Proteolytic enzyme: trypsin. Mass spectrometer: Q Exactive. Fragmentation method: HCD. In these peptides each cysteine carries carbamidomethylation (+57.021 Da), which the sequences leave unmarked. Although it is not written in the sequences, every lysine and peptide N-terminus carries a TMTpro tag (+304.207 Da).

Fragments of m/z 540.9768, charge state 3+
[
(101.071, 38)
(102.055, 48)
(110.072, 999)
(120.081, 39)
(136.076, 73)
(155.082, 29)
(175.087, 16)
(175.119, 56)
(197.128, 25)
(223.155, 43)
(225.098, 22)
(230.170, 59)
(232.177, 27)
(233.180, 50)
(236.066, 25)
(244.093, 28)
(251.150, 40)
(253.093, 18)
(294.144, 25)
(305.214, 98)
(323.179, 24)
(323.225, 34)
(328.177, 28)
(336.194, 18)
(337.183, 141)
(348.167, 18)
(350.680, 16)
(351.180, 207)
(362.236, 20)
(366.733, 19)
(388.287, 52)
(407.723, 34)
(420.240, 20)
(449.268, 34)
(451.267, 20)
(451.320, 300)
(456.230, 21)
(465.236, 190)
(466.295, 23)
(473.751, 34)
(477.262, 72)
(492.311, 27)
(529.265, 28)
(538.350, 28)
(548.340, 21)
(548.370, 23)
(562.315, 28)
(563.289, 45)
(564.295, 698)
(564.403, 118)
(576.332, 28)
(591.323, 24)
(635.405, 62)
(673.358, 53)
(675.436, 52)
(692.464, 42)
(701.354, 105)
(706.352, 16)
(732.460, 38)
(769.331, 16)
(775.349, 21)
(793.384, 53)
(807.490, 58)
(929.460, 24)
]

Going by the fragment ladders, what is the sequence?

The precursor is at m/z 540.9768, its charge is 3+, and its neutral mass is 1619.909 Da.

For the y series, read from the C-terminus and start from water plus a proton (19.018):
y1 451.320: +432.302 = K(+304.21)
y2 564.403: +113.083 = L/I
y3 692.464: +128.061 = Q
y4 807.490: +115.026 = D
Remaining mass between the last y ion and MH+: 813.43 = a stretch of undetermined residues

b series, reading in from the N-terminus, initial value a proton (1.007):
b1 362.236: +361.229 = G with the terminal +304.21
b2 449.268: +87.032 = S
b3 564.295: +115.027 = D
b4 701.354: +137.059 = H
b6 929.460: +228.106 = a gap that fits D + L/I, or E + V, or M + P (order open)
Gap between the last b ion and the whole peptide (MH+, less water): 673.45 = a stretch of undetermined residues

From b 701.354, y 807.490 and the neutral mass: 113.08 = L/I

Match: GSDHLDQLK, calculated mass 1619.913 Da. The steps do not tell L from I, so the letters chosen there are not shown by the ladders.

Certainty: 0.99
Marked peaks:
101.071  imm Q
110.072  imm H
223.155  int HL-CO
225.098  int DH-CO
244.093  int DQ
251.150  int HL
253.093  int DH
305.214  whole tag
351.180  b4^2
362.236  b1
407.723  b5^2
449.268  b2
451.320  y1
456.230  b6-H2O^2
465.236  b6^2
529.265  b7^2
564.295  b3
564.403  y2
673.358  a4
675.436  y3-NH3
692.464  y3
701.354  b4
807.490  y4
929.460  b6